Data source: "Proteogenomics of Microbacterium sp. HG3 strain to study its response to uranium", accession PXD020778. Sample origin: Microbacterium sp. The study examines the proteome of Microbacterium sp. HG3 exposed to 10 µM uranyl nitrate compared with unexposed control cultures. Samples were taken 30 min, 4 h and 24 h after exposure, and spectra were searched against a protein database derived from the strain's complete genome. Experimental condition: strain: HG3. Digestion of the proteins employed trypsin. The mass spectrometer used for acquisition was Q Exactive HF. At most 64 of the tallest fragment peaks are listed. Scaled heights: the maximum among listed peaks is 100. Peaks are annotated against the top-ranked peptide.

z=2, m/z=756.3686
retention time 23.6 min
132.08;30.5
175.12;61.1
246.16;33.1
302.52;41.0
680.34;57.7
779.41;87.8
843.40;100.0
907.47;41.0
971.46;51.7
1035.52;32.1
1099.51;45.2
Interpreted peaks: 175.12: y1, 246.16: y2, 680.34: y6, 779.41: y7-CH4SO, 843.40: y7, 907.47: y8-CH4SO, 971.46: y8, 1035.52: y9-CH4SO
Proposed sequence: IGNQQQYM(ox)SSLAR, 0.99
PTMs: oxidation on M8 | Elemental formula: C62H102N20O22S | Error: +1.9 ppm | Backbone bonds with an ion: 5 of 12 | Observed mass: 1510.723 Da | Order not shown by the fragments: I1-Q5, M8-L11